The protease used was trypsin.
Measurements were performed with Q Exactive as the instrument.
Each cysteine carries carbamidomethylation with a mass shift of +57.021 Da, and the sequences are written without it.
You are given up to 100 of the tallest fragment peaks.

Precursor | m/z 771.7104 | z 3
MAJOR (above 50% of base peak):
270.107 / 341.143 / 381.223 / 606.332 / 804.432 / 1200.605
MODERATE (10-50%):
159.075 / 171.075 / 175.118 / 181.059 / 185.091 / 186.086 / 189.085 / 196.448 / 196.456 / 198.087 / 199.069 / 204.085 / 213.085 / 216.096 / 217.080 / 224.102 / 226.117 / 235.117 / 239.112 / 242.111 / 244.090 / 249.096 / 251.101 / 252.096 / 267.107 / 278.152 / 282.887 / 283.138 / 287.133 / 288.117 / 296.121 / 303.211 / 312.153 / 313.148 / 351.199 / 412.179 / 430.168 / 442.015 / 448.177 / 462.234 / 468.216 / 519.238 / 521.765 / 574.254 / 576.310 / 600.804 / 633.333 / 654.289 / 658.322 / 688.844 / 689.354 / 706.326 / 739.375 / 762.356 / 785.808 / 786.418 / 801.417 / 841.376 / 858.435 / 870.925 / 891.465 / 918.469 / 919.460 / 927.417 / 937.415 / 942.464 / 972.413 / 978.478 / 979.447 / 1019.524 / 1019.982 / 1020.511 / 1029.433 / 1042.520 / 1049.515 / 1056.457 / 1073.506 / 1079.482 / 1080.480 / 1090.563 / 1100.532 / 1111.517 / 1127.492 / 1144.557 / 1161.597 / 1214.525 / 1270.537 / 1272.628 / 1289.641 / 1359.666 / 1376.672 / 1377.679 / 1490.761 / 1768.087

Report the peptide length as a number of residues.
A total of 23 residues.

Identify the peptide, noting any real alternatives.
ESAAAGSSYLSQAATNPTPQPHK (0.99)

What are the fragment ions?
189.085 (a2), 198.087 (int AGS-18), 199.069 (b2-18), 216.096 (int AGS), 217.080 (b2), 270.107 (b3-18), 287.133 (int SQA), 288.117 (b3), 313.148 (int TNP), 341.143 (b4-18), 381.223 (y3), 412.179 (b5-18), 574.254 (b7), 606.332 (y5), 658.322 (int PTPQPH), 688.844 (y13^2), 786.418 (y7-18), 804.432 (y7), 918.469 (y8), 937.415 (b10), 942.464 (y18^2), 1019.524 (y9), 1090.563 (y10), 1144.557 (y11-17), 1161.597 (y11), 1272.628 (y12-17), 1289.641 (y12), 1359.666 (y13-17), 1376.672 (y13), 1377.679 (y13 13C)

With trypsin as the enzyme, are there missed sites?
No missed sites.

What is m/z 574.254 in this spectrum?
At m/z 574.254 the ion is b7, which denotes the first 7 residues (ESAAAGS), charge 1+.